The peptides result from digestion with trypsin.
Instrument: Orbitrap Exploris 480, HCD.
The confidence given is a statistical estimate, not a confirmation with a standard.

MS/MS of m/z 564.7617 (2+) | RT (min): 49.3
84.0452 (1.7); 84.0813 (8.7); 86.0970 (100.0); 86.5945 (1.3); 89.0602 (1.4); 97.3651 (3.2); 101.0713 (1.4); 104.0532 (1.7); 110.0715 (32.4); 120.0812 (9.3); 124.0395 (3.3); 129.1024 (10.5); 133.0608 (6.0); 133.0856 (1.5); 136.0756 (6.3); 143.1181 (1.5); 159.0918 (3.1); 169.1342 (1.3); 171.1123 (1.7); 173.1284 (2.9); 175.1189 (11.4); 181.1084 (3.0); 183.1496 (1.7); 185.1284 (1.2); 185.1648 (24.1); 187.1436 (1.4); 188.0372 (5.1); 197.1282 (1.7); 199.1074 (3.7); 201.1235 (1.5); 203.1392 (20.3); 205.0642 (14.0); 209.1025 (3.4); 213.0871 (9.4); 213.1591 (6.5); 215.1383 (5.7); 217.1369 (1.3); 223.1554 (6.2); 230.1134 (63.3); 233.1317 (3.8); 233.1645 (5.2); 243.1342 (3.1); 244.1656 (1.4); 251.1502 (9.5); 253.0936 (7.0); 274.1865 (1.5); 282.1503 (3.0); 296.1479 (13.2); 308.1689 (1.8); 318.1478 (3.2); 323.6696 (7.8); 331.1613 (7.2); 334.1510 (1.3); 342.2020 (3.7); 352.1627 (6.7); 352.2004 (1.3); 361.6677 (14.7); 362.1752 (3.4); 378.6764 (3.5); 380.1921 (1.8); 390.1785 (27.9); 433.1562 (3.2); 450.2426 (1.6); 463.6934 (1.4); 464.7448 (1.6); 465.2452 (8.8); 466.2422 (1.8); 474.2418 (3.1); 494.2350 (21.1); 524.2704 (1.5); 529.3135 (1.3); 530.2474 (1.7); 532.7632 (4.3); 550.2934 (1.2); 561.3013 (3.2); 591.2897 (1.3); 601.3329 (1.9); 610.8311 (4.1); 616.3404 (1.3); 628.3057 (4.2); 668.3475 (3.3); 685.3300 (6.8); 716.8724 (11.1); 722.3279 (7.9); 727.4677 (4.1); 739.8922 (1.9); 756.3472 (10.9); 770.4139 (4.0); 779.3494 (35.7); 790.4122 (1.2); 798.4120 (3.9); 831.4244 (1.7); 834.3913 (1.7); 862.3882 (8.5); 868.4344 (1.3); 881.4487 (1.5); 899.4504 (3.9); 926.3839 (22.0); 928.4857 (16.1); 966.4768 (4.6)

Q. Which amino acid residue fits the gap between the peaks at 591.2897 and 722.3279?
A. A gap of 131.0382 fits methionine (M), residue mass 131.0405.

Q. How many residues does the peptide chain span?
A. The peptide is 10 residues long.

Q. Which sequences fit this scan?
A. HLENPMGM[+15.9949]LA
Assignment confidence: 99%

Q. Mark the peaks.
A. immonium E-H2O 84.0452, immonium L/I 86.0970, immonium M 104.0532, immonium H 110.0715, y2-H2O+ 185.1284, y2+ 203.1392, int(GM[+15.9949]) 205.0642, int(LE-CO) 215.1383, a2+ 223.1554, int(LE) 243.1342, b2+ 251.1502, b5++ 296.1479, int(GM[+15.9949]L) 318.1478, a3+ 352.2004, b6++ 361.6677, b3+ 380.1921, b7++ 390.1785, int(PMGM[+15.9949]) 433.1562, b8++ 463.6934, a4+ 466.2422, b4+ 494.2350, precursor-CH4SO++ 532.7632, b5+ 591.2897, y7-CH4SO+ 685.3300, b6+ 722.3279, b7+ 779.3494, b8-CH4SO+ 862.3882, b8+ 926.3839

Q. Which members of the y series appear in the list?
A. y2.

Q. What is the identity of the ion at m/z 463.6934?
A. m/z 463.6934: b8++, the first 8 residues (HLENPMGM), charge 2+.

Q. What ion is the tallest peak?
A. m/z: 86.0970 | Ion: immonium L/I | Description: the immonium ion of leucine or isoleucine

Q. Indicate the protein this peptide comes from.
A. Acetyltransferase component of pyruvate dehydrogenase complex (Pden_3890, A1B8W2), residues 425 to 434.